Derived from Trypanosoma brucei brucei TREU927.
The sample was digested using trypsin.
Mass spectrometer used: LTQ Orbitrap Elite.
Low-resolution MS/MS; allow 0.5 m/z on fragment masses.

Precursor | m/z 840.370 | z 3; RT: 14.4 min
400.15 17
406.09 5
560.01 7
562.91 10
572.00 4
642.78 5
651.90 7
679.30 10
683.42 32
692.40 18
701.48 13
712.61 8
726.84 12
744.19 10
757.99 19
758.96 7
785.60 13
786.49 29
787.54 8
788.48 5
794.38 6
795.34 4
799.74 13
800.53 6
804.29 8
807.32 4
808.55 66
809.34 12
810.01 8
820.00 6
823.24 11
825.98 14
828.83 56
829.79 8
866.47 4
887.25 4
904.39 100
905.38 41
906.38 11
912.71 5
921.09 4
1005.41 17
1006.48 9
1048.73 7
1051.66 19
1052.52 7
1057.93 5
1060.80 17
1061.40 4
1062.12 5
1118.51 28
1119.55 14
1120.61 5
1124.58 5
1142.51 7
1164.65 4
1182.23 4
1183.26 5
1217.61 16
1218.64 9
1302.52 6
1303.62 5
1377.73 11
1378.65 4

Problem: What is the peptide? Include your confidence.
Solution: RGADTSSLTNDVC[+57.0215]HTPQGSEC[+57.0215]AR [99%]

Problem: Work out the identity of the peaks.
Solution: y3+ at 406.09, y6+ at 679.30, y7+ at 807.32, y8+ at 904.39, y9+ at 1005.41, y10+ at 1142.51, y11+ at 1302.52, y11++ at 651.90, y12++ at 701.48, y15++ at 866.47, y19++ at 1060.80, y22++ at 1182.23, b4+ at 400.15, b11+ at 1118.51, b12+ at 1217.61, b13+ at 1377.73, b14++ at 757.99, b15++ at 808.55, b17++ at 921.09, y10-H2O+ at 1124.58, y11-H2O++ at 642.78, y12-H2O++ at 692.40, y19-H2O++ at 1051.66, y8+ isotope at 905.38, y9+ isotope at 1006.48, b11+ isotope at 1119.55, b12+ isotope at 1218.64, y11+ isotope at 1303.62, b13+ isotope at 1378.65

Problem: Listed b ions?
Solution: b4, b11, b12, b13, b14, b15 and b17.

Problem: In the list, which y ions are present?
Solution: y3, y6, y7, y8, y9, y10, y11, y12, y15, y19 and y22.

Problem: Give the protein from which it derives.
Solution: Uncharacterized protein (25N14.155, Q586K2), residues 50 to 72.

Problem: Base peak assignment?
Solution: Assignment for m/z 904.39: y8+, i.e. the last 8 residues (PQGSECAR), charge 1+.